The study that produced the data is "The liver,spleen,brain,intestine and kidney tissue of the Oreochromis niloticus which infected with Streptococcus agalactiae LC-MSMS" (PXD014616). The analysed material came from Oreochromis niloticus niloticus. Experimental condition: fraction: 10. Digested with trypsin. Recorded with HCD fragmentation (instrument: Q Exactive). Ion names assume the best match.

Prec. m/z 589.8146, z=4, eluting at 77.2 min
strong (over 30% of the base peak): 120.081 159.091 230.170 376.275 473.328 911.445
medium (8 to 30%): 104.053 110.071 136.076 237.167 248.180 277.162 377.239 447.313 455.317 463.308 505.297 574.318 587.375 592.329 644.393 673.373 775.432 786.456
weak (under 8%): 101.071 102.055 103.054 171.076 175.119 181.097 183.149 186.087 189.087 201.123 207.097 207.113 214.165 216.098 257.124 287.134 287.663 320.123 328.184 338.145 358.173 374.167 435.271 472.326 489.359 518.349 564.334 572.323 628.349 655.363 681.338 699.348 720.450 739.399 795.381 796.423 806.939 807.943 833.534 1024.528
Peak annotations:
immonium Q 101.071
immonium M 104.053
immonium F 120.081
internal ST-H2O 171.076
internal NA 186.087
internal ST 189.087
internal LS 201.123
internal QS 216.098
intact tag 230.170
y2²⁺ 237.167
internal NAA 257.124
internal TNA 287.134
internal FGD 320.123
internal TNAA 358.173
internal STNA 374.167
y1 376.275
b1 377.239
y2-H2O 455.317
y2 473.328
b2 505.297
a3 564.334
b3-H2O 574.318
y3 587.375
b3 592.329
y4 644.393
b4 739.399
y5 775.432
b5 796.423
b6 911.445
b7 1024.528
First choice: (+229.16)-FQSFGDLSTNAAIMGNPK(+229.16)
Confidence in the match: very strong, 99%
Alternative assignments: none
Mods: a TMT 6/10/11-plex tag on the N-terminus and a TMT 6/10/11-plex tag on K18; Matched intensity: 68%; Backbone bonds with an ion: 12 of 17; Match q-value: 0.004; Taxon: Oreochromis niloticus; Precursor neutral mass: 2355.229 Da; Cleavage: one end was not made by the enzyme; Order not shown by the fragments: S8-I13